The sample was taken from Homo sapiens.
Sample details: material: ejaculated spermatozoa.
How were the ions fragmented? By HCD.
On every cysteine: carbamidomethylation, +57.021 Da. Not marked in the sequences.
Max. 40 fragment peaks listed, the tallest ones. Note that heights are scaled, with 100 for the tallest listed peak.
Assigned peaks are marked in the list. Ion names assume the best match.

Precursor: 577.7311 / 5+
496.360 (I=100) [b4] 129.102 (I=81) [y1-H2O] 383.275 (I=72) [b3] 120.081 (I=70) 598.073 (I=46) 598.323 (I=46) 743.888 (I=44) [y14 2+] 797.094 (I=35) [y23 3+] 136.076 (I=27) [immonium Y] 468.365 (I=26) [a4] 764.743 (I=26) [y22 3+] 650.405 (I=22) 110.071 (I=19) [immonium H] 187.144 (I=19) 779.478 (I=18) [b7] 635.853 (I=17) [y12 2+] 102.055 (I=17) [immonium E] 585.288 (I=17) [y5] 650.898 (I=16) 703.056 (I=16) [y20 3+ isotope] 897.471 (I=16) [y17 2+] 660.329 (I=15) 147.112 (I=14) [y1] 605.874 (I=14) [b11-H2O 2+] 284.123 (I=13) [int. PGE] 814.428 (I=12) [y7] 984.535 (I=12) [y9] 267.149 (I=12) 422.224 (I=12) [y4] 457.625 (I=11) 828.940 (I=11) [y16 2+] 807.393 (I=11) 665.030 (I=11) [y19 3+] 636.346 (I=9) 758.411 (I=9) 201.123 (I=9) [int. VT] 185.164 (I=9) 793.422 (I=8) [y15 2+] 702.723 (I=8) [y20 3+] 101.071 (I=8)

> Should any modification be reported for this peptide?
No, nothing to report.

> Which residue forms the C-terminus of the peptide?
K, that is, lysine.

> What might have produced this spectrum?
RLLLPGELAKHAVSEGTKAVTKYTSSK - almost certain

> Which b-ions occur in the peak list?
b3, b4 and b7.

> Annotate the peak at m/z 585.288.
mz=585.288; ion=y5; description=the last 5 residues (YTSSK), charge 1+

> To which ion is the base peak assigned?
m/z 496.360 is due to b4, that is, the first 4 residues (RLLL), charge 1+.

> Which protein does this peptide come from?
Histone H2B type 3-B (H2BC26, Q8N257), residues 100 to 126; it is shared, with other genes numbering 12.